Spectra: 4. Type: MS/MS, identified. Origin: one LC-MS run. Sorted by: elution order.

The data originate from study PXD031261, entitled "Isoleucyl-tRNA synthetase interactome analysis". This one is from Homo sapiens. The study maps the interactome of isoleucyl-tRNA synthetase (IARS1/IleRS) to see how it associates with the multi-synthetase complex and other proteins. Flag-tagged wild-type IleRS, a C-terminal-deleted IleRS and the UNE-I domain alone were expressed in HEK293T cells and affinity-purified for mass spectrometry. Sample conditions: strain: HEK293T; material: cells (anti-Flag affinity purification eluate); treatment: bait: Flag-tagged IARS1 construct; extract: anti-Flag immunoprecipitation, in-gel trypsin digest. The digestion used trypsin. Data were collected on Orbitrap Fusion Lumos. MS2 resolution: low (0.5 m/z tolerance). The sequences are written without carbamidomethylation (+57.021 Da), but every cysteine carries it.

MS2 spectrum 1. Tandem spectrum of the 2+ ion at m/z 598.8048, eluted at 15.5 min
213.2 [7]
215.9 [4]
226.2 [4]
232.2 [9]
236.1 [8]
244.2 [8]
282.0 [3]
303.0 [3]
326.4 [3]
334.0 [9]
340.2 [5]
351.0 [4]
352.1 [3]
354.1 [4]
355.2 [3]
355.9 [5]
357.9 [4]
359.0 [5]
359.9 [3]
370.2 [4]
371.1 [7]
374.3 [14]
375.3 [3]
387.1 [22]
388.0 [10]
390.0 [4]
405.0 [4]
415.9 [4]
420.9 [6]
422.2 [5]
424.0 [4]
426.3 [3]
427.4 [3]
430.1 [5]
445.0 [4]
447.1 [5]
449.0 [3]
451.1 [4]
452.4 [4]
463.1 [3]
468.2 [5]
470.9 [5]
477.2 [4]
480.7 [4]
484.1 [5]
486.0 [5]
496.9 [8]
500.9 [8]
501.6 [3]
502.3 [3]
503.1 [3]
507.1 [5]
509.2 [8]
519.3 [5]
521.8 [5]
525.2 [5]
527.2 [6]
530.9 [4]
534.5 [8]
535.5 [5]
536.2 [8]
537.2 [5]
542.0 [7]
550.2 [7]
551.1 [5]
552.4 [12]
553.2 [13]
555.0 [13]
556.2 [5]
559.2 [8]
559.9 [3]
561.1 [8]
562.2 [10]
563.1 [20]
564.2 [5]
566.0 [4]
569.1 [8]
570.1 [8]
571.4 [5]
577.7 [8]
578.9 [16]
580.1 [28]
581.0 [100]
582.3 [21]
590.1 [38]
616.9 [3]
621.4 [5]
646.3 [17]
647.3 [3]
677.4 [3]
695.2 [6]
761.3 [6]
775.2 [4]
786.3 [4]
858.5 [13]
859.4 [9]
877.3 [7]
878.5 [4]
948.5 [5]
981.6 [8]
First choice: QPLPDSGQAAGR
Match confidence: high
Alternatives: nothing close
Peak labels: 232.2 (y2 +GR) | 374.3 (y4 +AA) | 502.3 (y5 +Q) | 646.3 (y7 +SG) | 761.3 (y8 +D) | 858.5 (y9 +P) | 226.2 (b2 +QP) | 677.4 (b7-H2O) | 948.5 (b10-NH3) | 590.1 (p-H2O(2+)) | 375.3 (y4 iso1) | 647.3 (y7 iso1) | 859.4 (y9 iso1)

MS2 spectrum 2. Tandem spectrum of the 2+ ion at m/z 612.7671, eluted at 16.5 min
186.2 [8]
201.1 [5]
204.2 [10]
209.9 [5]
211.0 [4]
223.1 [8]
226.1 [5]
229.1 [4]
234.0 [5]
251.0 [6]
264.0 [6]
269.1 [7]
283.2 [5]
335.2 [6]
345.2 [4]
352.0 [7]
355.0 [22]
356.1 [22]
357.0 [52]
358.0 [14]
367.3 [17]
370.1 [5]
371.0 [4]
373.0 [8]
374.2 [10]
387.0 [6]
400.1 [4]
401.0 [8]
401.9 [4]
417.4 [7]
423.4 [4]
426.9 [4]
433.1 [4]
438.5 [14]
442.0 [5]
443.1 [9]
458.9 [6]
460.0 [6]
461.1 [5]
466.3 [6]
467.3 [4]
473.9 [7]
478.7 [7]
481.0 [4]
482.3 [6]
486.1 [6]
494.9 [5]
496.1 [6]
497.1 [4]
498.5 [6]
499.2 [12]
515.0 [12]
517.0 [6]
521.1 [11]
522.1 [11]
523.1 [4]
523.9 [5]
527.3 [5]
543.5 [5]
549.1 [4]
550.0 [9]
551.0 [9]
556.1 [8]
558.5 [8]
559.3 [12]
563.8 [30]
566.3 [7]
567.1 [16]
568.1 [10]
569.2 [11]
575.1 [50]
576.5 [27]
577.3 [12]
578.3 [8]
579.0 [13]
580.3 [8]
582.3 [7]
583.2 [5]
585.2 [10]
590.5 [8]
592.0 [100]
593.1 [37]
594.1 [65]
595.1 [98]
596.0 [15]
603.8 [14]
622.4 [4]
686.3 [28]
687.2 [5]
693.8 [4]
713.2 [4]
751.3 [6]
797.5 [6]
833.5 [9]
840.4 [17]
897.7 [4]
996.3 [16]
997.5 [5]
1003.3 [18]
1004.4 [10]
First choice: EVYM[Oxidation]TM[Oxidation]AYGK
Match confidence: fairly high
Alternatives: nothing close
Peak labels: 204.2 (y2 +GK) | 367.3 (y3 +Y) | 585.2 (y5 +M[Oxidation]A) | 686.3 (y6 +T) | 833.5 (y7 +M[Oxidation]) | 996.3 (y8 +Y) | 229.1 (b2 +EV) | 186.2 (y2-H2O) | 374.2 (b3-H2O) | 521.1 (b4-H2O) | 622.4 (b5-H2O) | 840.4 (b7-H2O) | 1003.3 (b8-H2O) | 201.1 (a2) | 603.8 (p-H2O(2+)) | 687.2 (y6 iso1) | 997.5 (y8 iso1) | 1004.4 (b8-H2O iso1)

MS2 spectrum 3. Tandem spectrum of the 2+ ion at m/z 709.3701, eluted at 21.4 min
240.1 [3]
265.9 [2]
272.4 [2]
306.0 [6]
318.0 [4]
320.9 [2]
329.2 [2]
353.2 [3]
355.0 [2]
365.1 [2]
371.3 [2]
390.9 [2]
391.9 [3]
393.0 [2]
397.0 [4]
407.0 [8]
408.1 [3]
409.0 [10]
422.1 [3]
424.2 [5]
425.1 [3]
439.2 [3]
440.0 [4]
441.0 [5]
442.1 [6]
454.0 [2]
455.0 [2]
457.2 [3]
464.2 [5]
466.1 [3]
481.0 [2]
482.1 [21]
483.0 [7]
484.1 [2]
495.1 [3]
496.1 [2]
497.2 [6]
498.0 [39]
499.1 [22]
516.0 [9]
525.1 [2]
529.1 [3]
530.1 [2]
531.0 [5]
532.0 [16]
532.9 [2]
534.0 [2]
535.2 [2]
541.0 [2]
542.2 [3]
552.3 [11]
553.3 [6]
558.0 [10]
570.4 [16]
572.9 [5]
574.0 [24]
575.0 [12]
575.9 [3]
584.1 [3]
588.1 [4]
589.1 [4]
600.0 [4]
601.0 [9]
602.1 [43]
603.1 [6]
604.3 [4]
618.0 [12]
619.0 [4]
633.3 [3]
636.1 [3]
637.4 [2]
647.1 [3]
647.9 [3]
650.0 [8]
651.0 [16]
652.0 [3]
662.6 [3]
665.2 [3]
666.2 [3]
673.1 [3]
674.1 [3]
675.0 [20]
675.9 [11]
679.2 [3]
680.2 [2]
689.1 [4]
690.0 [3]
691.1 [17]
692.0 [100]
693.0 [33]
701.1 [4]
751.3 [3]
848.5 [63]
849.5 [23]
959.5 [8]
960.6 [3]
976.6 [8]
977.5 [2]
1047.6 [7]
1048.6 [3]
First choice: IGSLAQPGPYEASK
Match confidence: fairly high
Alternatives: nothing close
Peak labels: 751.3 (y7) | 848.5 (y8 +P) | 976.6 (y9 +Q) | 1047.6 (y10 +A) | 371.3 (b4) | 570.4 (b6 +AQ) | 959.5 (y9-NH3) | 240.1 (b3-H2O) | 552.3 (b6-H2O) | 849.5 (y8 iso1) | 960.6 (y9-NH3 iso1) | 977.5 (y9 iso1) | 1048.6 (y10 iso1)

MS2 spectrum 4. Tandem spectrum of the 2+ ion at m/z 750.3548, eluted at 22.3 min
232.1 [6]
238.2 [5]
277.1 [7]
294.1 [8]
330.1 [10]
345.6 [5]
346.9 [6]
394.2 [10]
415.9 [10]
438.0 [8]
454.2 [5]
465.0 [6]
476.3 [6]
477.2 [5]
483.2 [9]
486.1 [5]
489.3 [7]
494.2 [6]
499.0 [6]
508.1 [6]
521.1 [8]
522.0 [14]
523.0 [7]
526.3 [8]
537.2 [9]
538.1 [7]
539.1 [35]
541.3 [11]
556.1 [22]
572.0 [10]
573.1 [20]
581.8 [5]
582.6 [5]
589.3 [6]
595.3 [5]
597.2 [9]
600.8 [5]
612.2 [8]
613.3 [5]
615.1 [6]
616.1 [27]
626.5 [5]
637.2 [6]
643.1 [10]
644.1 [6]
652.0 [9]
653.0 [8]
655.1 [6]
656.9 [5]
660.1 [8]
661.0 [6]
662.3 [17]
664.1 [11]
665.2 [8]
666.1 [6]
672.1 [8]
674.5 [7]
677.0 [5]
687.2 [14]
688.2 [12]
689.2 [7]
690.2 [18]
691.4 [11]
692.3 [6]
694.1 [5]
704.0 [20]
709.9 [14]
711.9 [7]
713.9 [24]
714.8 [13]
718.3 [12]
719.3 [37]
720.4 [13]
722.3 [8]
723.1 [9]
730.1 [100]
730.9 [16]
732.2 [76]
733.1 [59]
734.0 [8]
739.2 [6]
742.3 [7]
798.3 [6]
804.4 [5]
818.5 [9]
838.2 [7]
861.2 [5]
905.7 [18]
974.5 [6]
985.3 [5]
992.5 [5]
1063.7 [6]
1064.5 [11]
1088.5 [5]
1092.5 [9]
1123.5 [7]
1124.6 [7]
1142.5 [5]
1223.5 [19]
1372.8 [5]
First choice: YLCASSVGGETLDK
Match confidence: fairly high
Alternatives: nothing close
Peak labels: 476.3 (y4) | 662.3 (y6 +GE) | 719.3 (y7 +G) | 818.5 (y8 +V) | 905.7 (y9 +S) | 992.5 (y10 +S) | 1223.5 (y12 +CA) | 612.2 (y12(2+)) | 277.1 (b2 +YL) | 508.1 (b4 +CA) | 595.3 (b5 +S) | 974.5 (y10-H2O) | 664.1 (b6-H2O) | 720.4 (y7 iso1)